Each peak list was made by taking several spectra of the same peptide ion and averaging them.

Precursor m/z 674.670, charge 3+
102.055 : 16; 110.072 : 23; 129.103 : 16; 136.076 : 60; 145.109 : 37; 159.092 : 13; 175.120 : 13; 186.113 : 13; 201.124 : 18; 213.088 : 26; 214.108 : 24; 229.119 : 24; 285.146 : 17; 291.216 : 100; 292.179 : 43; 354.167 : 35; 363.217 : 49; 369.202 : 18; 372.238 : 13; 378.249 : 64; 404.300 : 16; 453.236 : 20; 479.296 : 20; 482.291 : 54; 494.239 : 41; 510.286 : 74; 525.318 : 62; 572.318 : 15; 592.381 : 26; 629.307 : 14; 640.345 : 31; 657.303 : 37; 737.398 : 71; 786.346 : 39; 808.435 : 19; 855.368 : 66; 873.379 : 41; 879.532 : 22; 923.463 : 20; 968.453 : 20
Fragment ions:
m/z 291.216: y1
m/z 378.249: y2
m/z 525.318: y3
m/z 640.345: y4
m/z 737.398: y5
m/z 369.202: y5(2+)
m/z 808.435: y6
m/z 923.463: y7
m/z 494.239: b3
m/z 657.303: b4
m/z 786.346: b5
m/z 873.379: b6
m/z 855.368: b6-H2O
m/z 968.453: b7-H2O
m/z 629.307: a4
m/z 201.124: internal SI
m/z 213.088: internal PD
m/z 229.119: internal ID
m/z 102.055: immonium E
m/z 136.076: immonium Y
m/z 145.109: intact tag
Peptide call: (itraq4)-DSFYESIIDAPDFSK(itraq4) - very high, 99%
Chemical formula: C87[13C]6H136N18[15N]2O30
Theoretical neutral mass: 2020.9873 Da
Explained intensity: 62%
Bonds covered: 11 of 14

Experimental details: Sample organism: Plasmodium falciparum. Which fragmentation method? HCD.